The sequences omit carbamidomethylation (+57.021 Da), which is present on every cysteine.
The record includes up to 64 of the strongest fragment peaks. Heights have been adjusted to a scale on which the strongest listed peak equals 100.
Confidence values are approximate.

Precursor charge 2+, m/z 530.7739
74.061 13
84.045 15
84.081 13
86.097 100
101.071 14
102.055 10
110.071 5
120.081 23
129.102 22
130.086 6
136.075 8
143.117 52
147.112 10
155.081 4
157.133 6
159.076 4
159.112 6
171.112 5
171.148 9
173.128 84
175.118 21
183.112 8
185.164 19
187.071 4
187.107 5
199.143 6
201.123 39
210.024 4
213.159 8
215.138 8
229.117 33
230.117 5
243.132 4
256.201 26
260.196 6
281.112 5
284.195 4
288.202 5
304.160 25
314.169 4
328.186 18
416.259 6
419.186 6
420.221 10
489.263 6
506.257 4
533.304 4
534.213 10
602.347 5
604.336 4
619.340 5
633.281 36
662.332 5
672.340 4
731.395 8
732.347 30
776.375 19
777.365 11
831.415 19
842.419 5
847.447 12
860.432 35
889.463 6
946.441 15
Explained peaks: 147.112: y1, 260.196: y2, 489.263: y4, 602.347: y5, 731.395: y6, 860.432: y7, 201.123: b2, 129.102: y1-H2O, 130.086: y1-NH3, 842.419: y7-H2O, 183.112: b2-H2O, 74.061: a1, 173.128: a2, 84.045: immonium E-H2O, 84.081: immonium K-NH3, 86.097: immonium L/I, 102.055: immonium E
Assignment: TVEEINDLK
P(correct): 90%
Modified residues: none | Intensity explained: 41% | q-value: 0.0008 | Neutral mass: 1059.533 Da | Order not shown by the fragments: T1-V2, N6-D7
Likely co-fragmented peptide: IDVVVDDER, charge 2, m/z 530.27; its peaks: 175.118: y1, 229.117: b2, 304.160: y2, 328.186: b3, 419.186: y3, 534.213: y4, 633.281: y5, 732.347: y6, 831.415: y7, 946.441: y8

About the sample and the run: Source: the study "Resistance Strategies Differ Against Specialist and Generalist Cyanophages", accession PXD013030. Sample details: organism: Synechococcus; treatment: cyanophage infection. The proteins had been digested by trypsin. The peptide ions were fragmented by HCD; the mass spectrometer was Q Exactive.